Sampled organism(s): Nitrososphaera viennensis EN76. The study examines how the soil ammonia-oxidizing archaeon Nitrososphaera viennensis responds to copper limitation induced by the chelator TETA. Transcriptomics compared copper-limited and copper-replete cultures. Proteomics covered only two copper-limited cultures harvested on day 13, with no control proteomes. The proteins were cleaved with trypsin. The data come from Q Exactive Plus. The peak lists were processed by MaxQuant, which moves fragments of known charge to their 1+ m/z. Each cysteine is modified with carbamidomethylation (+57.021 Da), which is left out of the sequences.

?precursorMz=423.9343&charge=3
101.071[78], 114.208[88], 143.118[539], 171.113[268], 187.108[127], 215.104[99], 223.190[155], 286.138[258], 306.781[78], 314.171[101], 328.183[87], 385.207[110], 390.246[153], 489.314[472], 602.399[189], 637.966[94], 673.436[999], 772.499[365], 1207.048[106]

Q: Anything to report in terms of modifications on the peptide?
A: Negative.

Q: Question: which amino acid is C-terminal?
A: Lysine, i.e. K.

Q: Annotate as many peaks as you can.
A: 390.246 = y3, 489.314 = y4, 602.399 = y5, 673.436 = y6, 772.499 = y7, 171.113 = b2, 143.118 = a2, 187.108 = VS internal, 215.104 = DV internal, 286.138 = GID internal, 314.171 = DVV internal, 385.207 = GIDV internal

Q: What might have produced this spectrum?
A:
  LGIDVVALVSRK (confidence 0.99)

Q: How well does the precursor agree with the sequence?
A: Calculation gives m/z 423.9345, hence an error of -0.4 ppm.

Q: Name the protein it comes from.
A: Putative cysteine synthase (cysM1, A0A060HR66), residues 129 to 140.

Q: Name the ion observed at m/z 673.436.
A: The peak at m/z 673.436 is assigned to y6, which represents the last 6 residues (ALVSRK), charge 1+.